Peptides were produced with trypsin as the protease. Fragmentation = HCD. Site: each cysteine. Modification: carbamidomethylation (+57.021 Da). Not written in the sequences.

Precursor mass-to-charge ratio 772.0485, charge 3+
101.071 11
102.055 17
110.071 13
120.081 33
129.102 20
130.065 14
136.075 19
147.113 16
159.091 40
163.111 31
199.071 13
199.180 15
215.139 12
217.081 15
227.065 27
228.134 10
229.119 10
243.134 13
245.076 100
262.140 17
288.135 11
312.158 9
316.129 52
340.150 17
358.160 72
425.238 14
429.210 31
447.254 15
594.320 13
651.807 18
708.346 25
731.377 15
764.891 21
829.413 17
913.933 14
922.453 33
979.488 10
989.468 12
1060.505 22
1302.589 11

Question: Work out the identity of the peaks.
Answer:
- y1 +K, 147.11
- y2 +D, 262.14
- y4 +GK, 447.25
- y5 +F, 594.32
- y6 +H, 731.38
- y8 +Q[Deamidated]E, 989.47
- y9 +A, 1060.51
- y11(2+) +NQ, 651.81
- y12(2+) +L, 708.35
- y13(2+) +L, 764.89
- y14(2+) +E, 829.41
- y15(2+) +W, 922.45
- b2 +ED, 245.08
- b3 +L, 358.16
- y1-H2O, 129.10
- y15-NH3(2+), 913.93
- b2-H2O, 227.07
- b3-H2O, 340.15
- a1, 102.06
- a2, 217.08
- EL-CO internal, 215.14
- LN internal, 228.13
- DL internal, 229.12
- EL internal, 243.13
- WE-CO internal, 288.14
- WE internal, 316.13
- IWE internal, 429.21
- Imm-Q, 101.07
- Imm-H, 110.07
- Imm-F, 120.08
- Imm-W, 159.09

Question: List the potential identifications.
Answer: EDLIWELLNQAQ[Deamidated]EHFGKDK
Est. probability: 99%

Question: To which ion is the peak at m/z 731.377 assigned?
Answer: The peak at m/z 731.377 is the ion y6, which here means the last 6 residues (HFGKDK), charge 1+.

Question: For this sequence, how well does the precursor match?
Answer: Theoretical m/z 772.0499; mass error -1.8 ppm.